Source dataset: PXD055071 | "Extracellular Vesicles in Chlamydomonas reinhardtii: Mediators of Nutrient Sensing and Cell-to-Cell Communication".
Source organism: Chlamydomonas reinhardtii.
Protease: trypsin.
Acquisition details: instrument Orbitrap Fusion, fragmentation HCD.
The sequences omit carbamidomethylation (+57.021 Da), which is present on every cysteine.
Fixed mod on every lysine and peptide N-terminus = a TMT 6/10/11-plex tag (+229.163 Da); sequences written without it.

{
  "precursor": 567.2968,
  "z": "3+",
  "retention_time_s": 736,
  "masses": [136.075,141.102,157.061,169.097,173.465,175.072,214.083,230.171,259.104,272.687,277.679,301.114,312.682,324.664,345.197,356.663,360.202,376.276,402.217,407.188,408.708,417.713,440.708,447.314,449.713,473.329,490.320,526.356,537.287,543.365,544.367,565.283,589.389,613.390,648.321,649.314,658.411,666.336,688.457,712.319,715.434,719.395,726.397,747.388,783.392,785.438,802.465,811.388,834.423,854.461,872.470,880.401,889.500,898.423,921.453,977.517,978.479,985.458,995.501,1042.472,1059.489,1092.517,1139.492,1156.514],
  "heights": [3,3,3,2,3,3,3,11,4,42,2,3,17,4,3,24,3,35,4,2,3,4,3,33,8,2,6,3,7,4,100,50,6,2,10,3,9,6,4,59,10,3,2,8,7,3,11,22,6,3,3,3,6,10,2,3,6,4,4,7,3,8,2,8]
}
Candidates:
1. DGYM[Oxidation]VSSGNPAK: almost certain, 99%
Modified residues: oxidation on M4; Precursor mass error: +1.9 ppm; Share of listed intensity explained: 80%; Bond coverage: 11 of 11; From protein: 40S ribosomal protein S3 (CHLRE_02g102250v5, A0A2K3E2C7); Location: 111-122; Organism: Chlamydomonas reinhardtii; Measured neutral mass: 1698.869 Da; Residues the ladder does not order: none
Assigned peaks: 136.075 [immonium Y]; 141.102 [PA-28 internal]; 157.061 [SS-18 internal]; 169.097 [PA internal]; 175.072 [SS internal]; 230.171 [cleaved tag]; 259.104 [SGN internal]; 272.687 [y3^2]; 345.197 [b1]; 376.276 [y1]; 402.217 [b2]; 447.314 [y2]; 526.356 [y3-18]; 537.287 [a3]; 544.367 [y3]; 565.283 [b3]; 648.321 [b4-64]; 658.411 [y4]; 712.319 [b4]; 715.434 [y5]; 747.388 [b5-64]; 783.392 [a5]; 785.438 [y6-17]; 802.465 [y6]; 811.388 [b5]; 834.423 [b6-64]; 872.470 [y7-17]; 880.401 [b6-18]; 889.500 [y7]; 898.423 [b6]; 921.453 [b7-64]; 978.479 [b8-64]; 985.458 [b7]; 1042.472 [b8]; 1092.517 [b9-64]; 1139.492 [b9-17]; 1156.514 [b9]